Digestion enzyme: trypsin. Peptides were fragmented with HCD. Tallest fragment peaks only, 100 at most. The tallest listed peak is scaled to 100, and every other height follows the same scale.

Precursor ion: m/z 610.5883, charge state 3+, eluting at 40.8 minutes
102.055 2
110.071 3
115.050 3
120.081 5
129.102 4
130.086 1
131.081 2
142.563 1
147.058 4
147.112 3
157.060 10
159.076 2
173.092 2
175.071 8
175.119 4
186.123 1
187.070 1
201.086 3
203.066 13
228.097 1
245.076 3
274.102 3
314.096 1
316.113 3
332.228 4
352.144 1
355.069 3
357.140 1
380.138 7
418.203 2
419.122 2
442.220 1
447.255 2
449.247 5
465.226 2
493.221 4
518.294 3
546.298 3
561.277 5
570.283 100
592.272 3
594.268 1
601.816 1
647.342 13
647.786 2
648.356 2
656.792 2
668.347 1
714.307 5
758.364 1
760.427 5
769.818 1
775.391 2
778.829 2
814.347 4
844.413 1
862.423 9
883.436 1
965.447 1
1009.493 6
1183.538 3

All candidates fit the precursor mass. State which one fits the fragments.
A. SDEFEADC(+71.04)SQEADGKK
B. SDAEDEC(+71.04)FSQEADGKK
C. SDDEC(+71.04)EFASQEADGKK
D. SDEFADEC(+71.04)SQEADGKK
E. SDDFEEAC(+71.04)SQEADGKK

SDAEDEC(+71.04)FSQEADGKK, option B.

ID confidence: highly likely, 90%
Labelled peaks: 102.055 -> imm. E | 120.081 -> imm. F | 129.102 -> y1-H2O | 130.086 -> y1-NH3 | 147.112 -> y1 | 175.071 -> a2 | 203.066 -> b2 | 274.102 -> b3 | 316.113 -> internal-DAE | 332.228 -> y3 | 419.122 -> internal-DEC(+71.04) | 447.255 -> y4 | 518.294 -> y5 | 592.272 -> y10++ | 647.786 -> y11-H2O++ | 656.792 -> y11++ | 714.307 -> y12++ | 758.364 -> y7-NH3 | 769.818 -> y13-H2O++ | 775.391 -> y7 | 778.829 -> y13++ | 814.347 -> y14++ | 844.413 -> y8-H2O | 862.423 -> y8 | 1009.493 -> y9 | 1183.538 -> y10